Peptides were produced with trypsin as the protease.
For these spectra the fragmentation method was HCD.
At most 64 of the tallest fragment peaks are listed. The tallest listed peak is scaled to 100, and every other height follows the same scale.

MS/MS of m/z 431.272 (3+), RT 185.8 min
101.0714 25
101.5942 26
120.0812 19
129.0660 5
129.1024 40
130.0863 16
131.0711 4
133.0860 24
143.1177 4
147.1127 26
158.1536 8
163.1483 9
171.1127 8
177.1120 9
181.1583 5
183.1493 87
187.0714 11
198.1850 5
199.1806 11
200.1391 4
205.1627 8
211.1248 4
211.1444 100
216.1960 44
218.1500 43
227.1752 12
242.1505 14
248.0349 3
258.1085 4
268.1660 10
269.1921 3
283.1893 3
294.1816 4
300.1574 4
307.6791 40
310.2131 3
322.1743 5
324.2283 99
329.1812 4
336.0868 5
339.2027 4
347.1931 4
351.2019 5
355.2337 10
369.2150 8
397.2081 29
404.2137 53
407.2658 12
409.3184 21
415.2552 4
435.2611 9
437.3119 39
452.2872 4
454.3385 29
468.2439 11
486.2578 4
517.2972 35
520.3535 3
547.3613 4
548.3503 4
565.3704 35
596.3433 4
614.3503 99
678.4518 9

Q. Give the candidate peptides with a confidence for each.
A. PLLLQLPIGEAK (confidence 0.99)

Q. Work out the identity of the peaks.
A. 211.14 b2; 324.23 b3; 614.35 y6; 183.15 a2; 404.21 y4; 218.15 y2; 307.68 y6^2; 129.10 y1-H2O; 437.31 b4; 517.30 y5; 565.37 b5; 397.21 int(PIGE); 147.11 y1; 101.07 immonium Q; 409.32 a4; 130.09 y1-NH3; 242.15 int(LQ); 227.18 int(LL); 199.18 int(LL-CO); 187.07 int(GE); 468.24 int(PIGEA); 268.17 int(PIG); 355.23 int(LLQ); 678.45 b6; 171.11 int(IG); 258.11 int(GEA); 143.12 int(IG-CO); 300.16 int(IGE); 200.14 y2-H2O; 347.19 y3; 339.20 int(QLP); 596.34 y6-H2O; 329.18 y3-H2O; 452.29 int(LQLP); 547.36 b5-H2O

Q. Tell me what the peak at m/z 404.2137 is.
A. The ion at m/z 404.2137 is y4, corresponding to the last 4 residues (GEAK), charge 1+.

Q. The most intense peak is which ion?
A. mz=211.1444; ion=b2; description=the first 2 residues (PL), charge 1+